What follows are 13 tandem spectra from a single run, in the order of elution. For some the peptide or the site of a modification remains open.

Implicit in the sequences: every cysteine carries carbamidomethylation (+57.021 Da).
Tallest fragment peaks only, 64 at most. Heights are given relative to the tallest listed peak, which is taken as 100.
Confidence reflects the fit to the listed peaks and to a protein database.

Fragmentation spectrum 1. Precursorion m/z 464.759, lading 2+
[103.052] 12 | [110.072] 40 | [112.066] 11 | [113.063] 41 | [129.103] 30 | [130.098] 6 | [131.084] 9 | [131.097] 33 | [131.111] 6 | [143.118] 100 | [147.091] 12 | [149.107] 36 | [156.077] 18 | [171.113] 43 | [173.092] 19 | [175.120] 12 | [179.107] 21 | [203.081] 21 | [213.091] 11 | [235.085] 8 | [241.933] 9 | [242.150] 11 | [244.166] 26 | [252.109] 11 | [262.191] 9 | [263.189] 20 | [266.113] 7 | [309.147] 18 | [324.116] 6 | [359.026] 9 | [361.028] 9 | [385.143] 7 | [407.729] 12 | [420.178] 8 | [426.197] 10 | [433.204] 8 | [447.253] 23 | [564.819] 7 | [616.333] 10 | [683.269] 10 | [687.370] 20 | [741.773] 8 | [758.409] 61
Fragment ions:
  129.103 y1-H2O
  143.118 a2
  171.113 b2
  242.150 b3
  244.166 y2
  616.333 y6
  687.370 y7
  758.409 y8
ID: AVAAETAAPK
Probability correct: 70%
Could also be: anything else, probability 30%
Measured neutral mass: 927.503 Da

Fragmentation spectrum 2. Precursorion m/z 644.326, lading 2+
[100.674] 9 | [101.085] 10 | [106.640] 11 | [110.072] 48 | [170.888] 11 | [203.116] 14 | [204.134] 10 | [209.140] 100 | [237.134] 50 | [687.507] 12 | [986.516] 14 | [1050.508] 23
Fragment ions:
  110.072 immonium H
  204.134 y2
  209.140 a2
  237.134 b2
  986.516 y10-CH4SO
  1050.508 y10
ID: HVIGETDAM[Oxidation]IGK selected as M+1
Probability correct: 60%
Could also be: anything else, probability 40%
Measured neutral mass: 1286.637 Da (M+1 peak)

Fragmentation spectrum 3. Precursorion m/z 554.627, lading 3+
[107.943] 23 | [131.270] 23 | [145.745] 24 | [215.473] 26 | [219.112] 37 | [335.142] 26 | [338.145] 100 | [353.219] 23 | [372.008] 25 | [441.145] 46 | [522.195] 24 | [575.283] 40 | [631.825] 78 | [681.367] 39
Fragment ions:
  575.283 y9^2
  631.825 y10^2
  681.367 y11^2
ID: EGLVLEETEEEKKK selected as M+1
Probability correct: 60%
Could also be: anything else, probability 40%
Measured neutral mass: 1660.859 Da (M+1 peak)

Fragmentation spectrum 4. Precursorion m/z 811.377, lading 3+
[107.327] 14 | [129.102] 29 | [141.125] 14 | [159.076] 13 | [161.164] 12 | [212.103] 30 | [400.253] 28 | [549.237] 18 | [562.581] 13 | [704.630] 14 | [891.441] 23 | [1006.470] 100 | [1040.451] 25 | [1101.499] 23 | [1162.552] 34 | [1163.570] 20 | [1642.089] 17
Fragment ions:
  129.102 y1-H2O
  159.076 b2
  212.103 b3-H2O
  400.253 y4
  891.441 y9
  1006.470 y10
  1101.499 y22^2
  1162.552 y12
ID: ASAPTDDKPEDAAGVDSSSTEGPVK selected as M+1
Probability correct: 90%
Bond coverage: 6 of 24; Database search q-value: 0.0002; Protein's organism: Physcomitrium patens; Measured neutral mass: 2431.109 Da (M+1 peak)

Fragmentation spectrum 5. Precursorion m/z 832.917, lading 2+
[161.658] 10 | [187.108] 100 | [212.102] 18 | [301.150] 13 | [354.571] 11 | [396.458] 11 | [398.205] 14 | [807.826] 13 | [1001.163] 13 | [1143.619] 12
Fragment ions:
  187.108 y2
  212.102 int. PN
  301.150 y3
  398.205 y4
ID: ENATVTVVHSQTPNPA
Probability correct: 60%
Could also be: anything else, probability 40%
Measured neutral mass: 1663.819 Da

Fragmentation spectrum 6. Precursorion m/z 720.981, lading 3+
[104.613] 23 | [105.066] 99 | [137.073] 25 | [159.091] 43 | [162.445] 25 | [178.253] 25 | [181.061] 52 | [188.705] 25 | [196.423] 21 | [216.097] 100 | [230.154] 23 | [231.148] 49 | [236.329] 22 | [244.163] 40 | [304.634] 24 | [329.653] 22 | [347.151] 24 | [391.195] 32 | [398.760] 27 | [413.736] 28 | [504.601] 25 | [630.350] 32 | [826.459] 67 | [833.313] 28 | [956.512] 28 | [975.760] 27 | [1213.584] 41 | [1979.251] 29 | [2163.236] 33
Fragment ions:
  159.091 immonium W
  216.097 b2
  244.163 y2
  413.736 y7^2
  630.350 y5
  826.459 y7
  1213.584 y10
ID: SQWDDEDAEEEPVEEKPK selected as M+1
Probability correct: 90%
Bond coverage: 5 of 17; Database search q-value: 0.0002; Protein's organism: Physcomitrium patens; Measured neutral mass: 2159.921 Da (M+1 peak)

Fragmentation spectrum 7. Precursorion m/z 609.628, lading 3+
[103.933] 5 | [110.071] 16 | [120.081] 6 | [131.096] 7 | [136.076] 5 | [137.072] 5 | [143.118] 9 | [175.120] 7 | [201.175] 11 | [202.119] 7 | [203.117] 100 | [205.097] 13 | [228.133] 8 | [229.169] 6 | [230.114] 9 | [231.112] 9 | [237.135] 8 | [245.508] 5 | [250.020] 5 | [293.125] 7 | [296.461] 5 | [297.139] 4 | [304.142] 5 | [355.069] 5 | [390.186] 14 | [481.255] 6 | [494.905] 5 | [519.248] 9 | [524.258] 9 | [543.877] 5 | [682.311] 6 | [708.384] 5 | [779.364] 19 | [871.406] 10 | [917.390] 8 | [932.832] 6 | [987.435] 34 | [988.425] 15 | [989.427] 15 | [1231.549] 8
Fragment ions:
  110.071 immonium H
  136.076 immonium Y
  143.118 a2
  175.120 y1
  228.133 b3
  230.114 int. ASA
  390.186 y7^2
  481.255 int. MHVI
  519.248 y5
  524.258 b10^2
  682.311 y6
  708.384 b7
  779.364 y7
  1231.549 y11
ID: GLGMHVISHDPYASADR selected as M+1
Probability correct: 90%
Bond coverage: 7 of 16; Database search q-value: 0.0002; Measured neutral mass: 1825.862 Da (M+1 peak)

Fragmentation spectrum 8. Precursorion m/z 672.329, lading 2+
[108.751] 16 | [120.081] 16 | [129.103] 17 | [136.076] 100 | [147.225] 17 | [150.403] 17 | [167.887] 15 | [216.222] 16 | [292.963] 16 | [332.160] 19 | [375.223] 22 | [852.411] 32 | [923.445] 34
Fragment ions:
  120.081 immonium F
  129.103 y1-H2O
  136.076 immonium Y
  332.160 b3-H2O
  375.223 y3
  852.411 y8
  923.445 y9
ID: VSYAAGDSAFVEK
Probability correct: 90%
Bond coverage: 3 of 12; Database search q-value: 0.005; Protein's organism: Physcomitrium patens; Measured neutral mass: 1342.643 Da

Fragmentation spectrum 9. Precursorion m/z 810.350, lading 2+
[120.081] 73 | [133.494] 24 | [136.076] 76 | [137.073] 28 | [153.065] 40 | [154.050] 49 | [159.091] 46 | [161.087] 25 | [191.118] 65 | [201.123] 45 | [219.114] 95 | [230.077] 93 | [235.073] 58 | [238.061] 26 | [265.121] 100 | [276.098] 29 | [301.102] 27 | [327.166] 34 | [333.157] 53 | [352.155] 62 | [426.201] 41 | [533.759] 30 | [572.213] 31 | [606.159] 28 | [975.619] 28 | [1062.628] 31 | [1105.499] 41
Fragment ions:
  120.081 immonium F
  136.076 immonium Y
  191.118 a2
  201.123 y2-CH4SO
  219.114 b2
  265.121 y2
  327.166 int. PTQ
  333.157 b3
  352.155 y3
ID: AFNPTQSEETYSM[Oxidation]V
Probability correct: 90%
Bond coverage: 4 of 13; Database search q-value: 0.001; Protein's organism: Physcomitrium patens; Measured neutral mass: 1618.685 Da; Cleavage: one end was not made by the enzyme

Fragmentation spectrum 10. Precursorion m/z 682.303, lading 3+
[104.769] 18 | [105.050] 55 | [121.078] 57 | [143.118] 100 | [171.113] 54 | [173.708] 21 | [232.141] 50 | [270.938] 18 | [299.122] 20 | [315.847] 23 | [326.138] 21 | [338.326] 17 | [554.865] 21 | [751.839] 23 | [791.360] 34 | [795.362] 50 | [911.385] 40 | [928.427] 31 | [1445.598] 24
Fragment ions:
  143.118 a2
  171.113 b2
  232.141 y2
  751.839 y12^2
  791.360 y7
  928.427 y8
ID: AVEN[Deamidated]AGCDWIHVDVMDGR
Probability correct: 60%
Could also be: AVENAGCDWIHVDVMDGR selected as M+1, probability 30%
Deamidation and a 13C precursor both add about 1 Da.
Measured neutral mass: 2043.887 Da

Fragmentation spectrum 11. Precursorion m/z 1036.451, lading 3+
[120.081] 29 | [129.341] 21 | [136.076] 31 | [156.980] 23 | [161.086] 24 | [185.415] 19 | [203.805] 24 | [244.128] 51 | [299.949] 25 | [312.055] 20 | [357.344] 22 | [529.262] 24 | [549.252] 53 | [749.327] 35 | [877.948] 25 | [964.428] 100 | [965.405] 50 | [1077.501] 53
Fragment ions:
  120.081 immonium F
  136.076 immonium Y
  244.128 b3
  549.252 y5
  749.327 y7
  964.428 y9
  1077.501 y10
ID: SGVYWSWNNQSNSFENELSQEASDAEK selected as M+1
Probability correct: 50%
Could also be: anything else, probability 50%
Measured neutral mass: 3106.331 Da (M+1 peak)

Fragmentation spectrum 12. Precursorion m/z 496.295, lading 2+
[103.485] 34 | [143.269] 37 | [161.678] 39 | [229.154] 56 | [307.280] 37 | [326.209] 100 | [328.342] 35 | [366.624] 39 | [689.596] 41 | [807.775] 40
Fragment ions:
  229.154 y2
  326.209 y3
ID: LAVGDPLPPL
Probability correct: 60%
Could also be: anything else, probability 40%
Measured neutral mass: 990.575 Da

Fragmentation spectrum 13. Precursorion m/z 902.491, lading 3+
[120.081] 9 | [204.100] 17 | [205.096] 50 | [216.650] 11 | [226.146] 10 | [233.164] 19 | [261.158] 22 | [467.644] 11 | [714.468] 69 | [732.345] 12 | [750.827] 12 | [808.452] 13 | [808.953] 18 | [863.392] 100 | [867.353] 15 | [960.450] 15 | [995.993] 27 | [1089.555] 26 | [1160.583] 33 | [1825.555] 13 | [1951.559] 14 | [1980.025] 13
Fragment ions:
  120.081 immonium F
  205.096 int. GF
  233.164 a2
  261.158 b2
  714.468 b6
  808.452 b15^2
  808.953 b15^2+i
  863.392 y7
  995.993 y18^2
  1089.555 y9
  1160.583 y10
ID: FLLALRPPPNPDNVALLPEGFEER selected as M+1
Probability correct: 60%
Could also be: anything else, probability 40%
Measured neutral mass: 2704.451 Da (M+1 peak)

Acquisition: Species sampled: Physcomitrium patens. The sample: material: protonema; treatment: low light; mixed genotypes: wild type background (plastid roGFP2 sensor line) and gr1 knockout. The peptides come from proteins digested with trypsin. Measured on Q Exactive (HCD).